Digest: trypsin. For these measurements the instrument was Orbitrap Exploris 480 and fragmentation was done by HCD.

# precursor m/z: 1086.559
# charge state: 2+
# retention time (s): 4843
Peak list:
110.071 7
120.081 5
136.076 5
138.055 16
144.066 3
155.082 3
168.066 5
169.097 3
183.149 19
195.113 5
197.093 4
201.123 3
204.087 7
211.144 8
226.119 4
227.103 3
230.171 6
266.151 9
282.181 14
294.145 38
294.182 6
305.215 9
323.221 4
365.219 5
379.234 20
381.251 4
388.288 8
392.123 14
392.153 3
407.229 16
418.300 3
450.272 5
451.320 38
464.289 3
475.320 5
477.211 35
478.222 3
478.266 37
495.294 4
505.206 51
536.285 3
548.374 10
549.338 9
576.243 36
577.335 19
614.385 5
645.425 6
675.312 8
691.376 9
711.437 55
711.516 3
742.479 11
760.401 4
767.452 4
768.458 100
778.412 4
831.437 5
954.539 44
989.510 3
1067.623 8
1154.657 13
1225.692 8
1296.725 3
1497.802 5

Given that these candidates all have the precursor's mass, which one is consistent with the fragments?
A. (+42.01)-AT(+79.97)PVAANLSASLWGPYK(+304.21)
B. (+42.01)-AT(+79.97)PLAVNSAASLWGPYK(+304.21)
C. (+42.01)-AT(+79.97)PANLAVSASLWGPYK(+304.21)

(+42.01)-AT(+79.97)PLAVNSAASLWGPYK(+304.21), labeled B. Match counts for b and y ions: 9 for A, 14 for B and 9 for C.

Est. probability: 99%
Ions assigned: y1 451.320, y2 614.385, y3 711.437, y4 768.458, y5 954.539, y6 1067.623, y7 1154.657, y8 1225.692, y9 1296.725, y11 1497.802, b3 392.123, b4 505.206, b5 576.243, b6 675.312, b2-H3PO4 197.093, b3-H3PO4 294.145, b4-H3PO4 407.229, b5-H3PO4 478.266, b6-H3PO4 577.335, b7-H3PO4 691.376, b8-H3PO4 778.412, a4 477.211, internal GP 155.082, internal PL-CO 183.149, internal SL 201.123, internal PL 211.144, internal PLA 282.181, internal PLAV 381.251, internal PLAVN 495.294, imm Y 136.076, whole tag 305.215